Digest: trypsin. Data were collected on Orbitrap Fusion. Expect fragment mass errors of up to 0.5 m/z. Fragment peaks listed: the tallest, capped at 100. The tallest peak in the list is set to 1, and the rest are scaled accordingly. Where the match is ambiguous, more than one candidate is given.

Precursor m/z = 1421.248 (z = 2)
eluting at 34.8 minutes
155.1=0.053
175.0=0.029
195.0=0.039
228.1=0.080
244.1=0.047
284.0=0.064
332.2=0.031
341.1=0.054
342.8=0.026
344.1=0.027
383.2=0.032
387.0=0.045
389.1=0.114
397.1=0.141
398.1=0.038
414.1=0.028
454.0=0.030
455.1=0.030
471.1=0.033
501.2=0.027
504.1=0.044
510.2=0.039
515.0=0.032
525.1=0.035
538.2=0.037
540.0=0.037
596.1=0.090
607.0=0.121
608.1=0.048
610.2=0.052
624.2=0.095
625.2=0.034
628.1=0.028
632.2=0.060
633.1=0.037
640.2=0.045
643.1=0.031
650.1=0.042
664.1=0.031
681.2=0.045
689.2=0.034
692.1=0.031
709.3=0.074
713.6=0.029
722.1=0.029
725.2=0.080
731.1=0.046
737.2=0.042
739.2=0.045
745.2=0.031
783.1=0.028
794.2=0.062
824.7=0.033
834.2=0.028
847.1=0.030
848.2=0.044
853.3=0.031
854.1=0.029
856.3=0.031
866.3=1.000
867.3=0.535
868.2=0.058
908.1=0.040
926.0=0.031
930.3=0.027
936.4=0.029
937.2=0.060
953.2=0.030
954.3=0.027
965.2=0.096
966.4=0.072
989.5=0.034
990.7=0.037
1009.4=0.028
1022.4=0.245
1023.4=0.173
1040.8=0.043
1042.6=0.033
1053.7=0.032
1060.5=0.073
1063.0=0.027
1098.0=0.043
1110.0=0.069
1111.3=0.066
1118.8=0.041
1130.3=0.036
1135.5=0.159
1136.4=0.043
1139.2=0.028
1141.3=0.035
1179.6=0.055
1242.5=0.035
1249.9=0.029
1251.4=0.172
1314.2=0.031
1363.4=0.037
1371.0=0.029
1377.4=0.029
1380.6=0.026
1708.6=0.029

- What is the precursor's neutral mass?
  2840.481 Da = 2 × (m/z − 1.00728).

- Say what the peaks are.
  175.0 -> y1 +R; 389.1 -> y3 +TL; 504.1 -> y4 +D; 632.2 -> y6 +GA; 866.3 -> y8 +PH; 965.2 -> y9 +V; 1022.4 -> y10 +G; 1135.5 -> y11 +I; 1251.4 -> y25^2; 228.1 -> b2 +IN; 341.1 -> b3 +L; 624.2 -> b6 +PGE; 936.4 -> b10; 607.0 -> b6-NH3; 596.1 -> a6; 709.3 -> a7; 608.1 -> b6-NH3 iso1; 625.2 -> b6 iso1; 867.3 -> y8 iso1; 966.4 -> y9 iso1; 1023.4 -> y10 iso1; 1136.4 -> y11 iso1

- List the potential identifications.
  INLPGELGAAEGAWVEVIGVPHGADTLR (99%)

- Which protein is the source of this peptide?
  GEO08380p1 (RPA3, Q9VYW3, Drosophila melanogaster), residues 49 to 76.

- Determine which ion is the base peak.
  m/z 866.3 is assigned as y8, that is, the last 8 residues (PHGADTLR), charge 1+.

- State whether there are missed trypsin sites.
  Missed cleavages: none.

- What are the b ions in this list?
  b2, b3, b6 and b10.